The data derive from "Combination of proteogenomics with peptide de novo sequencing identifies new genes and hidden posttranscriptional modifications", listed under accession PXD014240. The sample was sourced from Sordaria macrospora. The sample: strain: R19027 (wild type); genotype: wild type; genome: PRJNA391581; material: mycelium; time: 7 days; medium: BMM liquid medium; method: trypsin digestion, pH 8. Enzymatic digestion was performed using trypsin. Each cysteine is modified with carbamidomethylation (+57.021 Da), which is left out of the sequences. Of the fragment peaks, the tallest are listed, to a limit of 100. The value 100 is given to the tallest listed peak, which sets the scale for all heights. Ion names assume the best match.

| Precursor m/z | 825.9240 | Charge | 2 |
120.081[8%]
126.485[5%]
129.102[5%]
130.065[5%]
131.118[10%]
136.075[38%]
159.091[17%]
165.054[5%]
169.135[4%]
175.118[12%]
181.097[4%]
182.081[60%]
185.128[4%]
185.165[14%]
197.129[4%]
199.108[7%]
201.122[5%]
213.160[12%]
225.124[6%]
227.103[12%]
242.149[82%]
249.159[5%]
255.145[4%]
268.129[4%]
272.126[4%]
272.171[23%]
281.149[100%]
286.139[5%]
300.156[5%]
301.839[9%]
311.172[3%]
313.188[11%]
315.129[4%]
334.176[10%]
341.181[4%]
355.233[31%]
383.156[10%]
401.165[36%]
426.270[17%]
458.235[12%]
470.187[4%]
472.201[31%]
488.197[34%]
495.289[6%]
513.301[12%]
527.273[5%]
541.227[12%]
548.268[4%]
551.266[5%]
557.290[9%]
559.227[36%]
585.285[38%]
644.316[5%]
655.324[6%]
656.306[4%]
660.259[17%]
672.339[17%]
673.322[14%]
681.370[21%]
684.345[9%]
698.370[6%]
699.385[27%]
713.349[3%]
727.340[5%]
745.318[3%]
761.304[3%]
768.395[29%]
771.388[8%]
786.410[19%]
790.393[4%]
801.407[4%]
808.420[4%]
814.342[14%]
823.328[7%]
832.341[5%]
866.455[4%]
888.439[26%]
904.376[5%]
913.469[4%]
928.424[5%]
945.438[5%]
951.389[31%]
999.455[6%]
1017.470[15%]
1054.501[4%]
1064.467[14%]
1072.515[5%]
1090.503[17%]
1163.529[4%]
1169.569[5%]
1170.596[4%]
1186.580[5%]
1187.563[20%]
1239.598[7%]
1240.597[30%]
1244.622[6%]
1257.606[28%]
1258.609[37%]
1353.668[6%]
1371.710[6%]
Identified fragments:
136.075	Imm-Y
159.091	Imm-W
181.097	internal PT-H2O
182.081	y1
185.128	internal LA
185.165	internal IV-CO
199.108	internal PT
213.160	internal IV
225.124	b2-NH3
242.149	b2
268.129	internal SPT-H2O
281.149	y2
286.139	internal SPT
300.156	internal DAI
313.188	internal QLA
355.233	b3
401.165	internal PTSD
426.270	b4
458.235	internal LASW
472.201	internal PTSDA
495.289	b5-H2O
513.301	b5
585.285	internal PTSDAI
681.370	b6-H2O
699.385	b6
768.395	b7-H2O
786.410	b7
1186.580	b11
1239.598	b12-H2O
1257.606	b12
1258.609	b12 iso1
1353.668	b13-NH3
Proposed peptide: LQLASWSPTSDAIVY
Probability: 0.99
Mods: none | Chemical formula: C76H115N17O24 | Precursor error: +2.0 ppm | Explained intensity: 54% | Bonds covered: 10 of 14 | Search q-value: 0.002 | Precursor neutral mass: 1649.833 Da | Specificity: one end was not made by the enzyme